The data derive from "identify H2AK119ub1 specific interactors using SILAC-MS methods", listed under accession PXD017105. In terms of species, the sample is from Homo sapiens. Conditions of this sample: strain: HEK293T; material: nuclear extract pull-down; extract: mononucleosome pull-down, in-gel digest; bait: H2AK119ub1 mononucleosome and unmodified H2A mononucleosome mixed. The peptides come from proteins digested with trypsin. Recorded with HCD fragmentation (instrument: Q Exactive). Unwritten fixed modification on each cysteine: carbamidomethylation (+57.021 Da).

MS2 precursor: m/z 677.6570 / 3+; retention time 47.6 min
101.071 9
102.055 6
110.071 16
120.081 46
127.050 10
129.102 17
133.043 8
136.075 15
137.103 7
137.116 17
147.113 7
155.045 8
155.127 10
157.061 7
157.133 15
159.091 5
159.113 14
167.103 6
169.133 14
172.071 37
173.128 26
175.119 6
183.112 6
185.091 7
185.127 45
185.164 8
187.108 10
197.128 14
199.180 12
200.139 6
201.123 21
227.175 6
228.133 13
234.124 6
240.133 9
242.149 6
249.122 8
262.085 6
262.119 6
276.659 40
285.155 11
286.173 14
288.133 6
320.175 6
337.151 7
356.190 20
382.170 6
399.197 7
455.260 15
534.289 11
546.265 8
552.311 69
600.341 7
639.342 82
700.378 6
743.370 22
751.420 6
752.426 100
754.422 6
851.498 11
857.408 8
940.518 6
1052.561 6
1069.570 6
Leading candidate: GNLNFTCDGNSVISPVGNR(+10), confident
Modified residues: a heavy SILAC label on R19; Formula: C77[13C]6H133N23[15N]4O30S; Matched intensity: 69%; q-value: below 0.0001; From protein: Periodic tryptophan protein 2 homolog (PWP2, Q15269); Residues: 18-36; Residues the ladder does not order: G1-N2, T6-G9, N10-S11, G17-N18
Peak assignments: imm F 120.081, imm C(cam) 133.043, b2-NH3 155.045, int. SV-CO 159.113, int. PV-CO 169.133, b2 172.071, int. IS-CO 173.128, int. IS-H2O 183.112, int. SP 185.091, y1 185.127, int. SV 187.108, int. PV 197.128, int. IS 201.123, y4 2+ 228.133, int. NF-CO 234.124, int. FT 249.122, int. TC 262.085, int. NF 262.119, y5 2+ 276.659, b3 285.155, y6 2+ 320.175, y3 356.190, b4-NH3 382.170, b4 399.197, y4 455.260, b5 546.265, y5 552.311, y6 639.342, y7 752.426, y8 851.498, y10 1052.561